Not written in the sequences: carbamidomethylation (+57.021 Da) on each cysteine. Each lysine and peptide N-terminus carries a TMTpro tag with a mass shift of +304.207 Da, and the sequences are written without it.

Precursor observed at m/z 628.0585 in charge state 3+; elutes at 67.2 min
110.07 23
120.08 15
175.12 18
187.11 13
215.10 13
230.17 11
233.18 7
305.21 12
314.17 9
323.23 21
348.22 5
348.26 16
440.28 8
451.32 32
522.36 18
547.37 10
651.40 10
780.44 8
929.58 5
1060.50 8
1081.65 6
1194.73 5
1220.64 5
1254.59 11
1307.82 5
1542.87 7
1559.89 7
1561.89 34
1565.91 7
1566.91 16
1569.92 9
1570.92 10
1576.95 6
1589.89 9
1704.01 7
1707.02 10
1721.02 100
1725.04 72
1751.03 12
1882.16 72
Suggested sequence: SKEQLLSLSLR, 90%
PTMs: only the fixed ones; Share of listed intensity explained: 19%; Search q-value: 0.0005; Source protein: Type II inositol 3,4-bisphosphate 4-phosphatase (Inpp4b, Q9QWG5); Stretches of unproven order: S1-E3, S7-L10
What each peak is:
y1	175.12
cleaved tag	305.21
y8	929.58
b4	1081.65
b5	1194.73
b6	1307.82
b9-H2O	1576.95
parent	1882.16

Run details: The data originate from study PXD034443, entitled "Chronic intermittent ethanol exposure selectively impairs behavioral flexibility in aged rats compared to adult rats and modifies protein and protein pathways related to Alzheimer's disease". Sample: Rattus norvegicus. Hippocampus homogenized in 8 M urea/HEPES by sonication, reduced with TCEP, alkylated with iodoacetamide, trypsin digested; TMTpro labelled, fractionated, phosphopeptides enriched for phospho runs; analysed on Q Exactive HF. Sample details: material: hippocampus; time: aged (70 weeks old at start); tmt mix: ethanol gavage and water gavage rats; fraction: 5. The digestion used trypsin. MS/MS acquired on Q Exactive HF.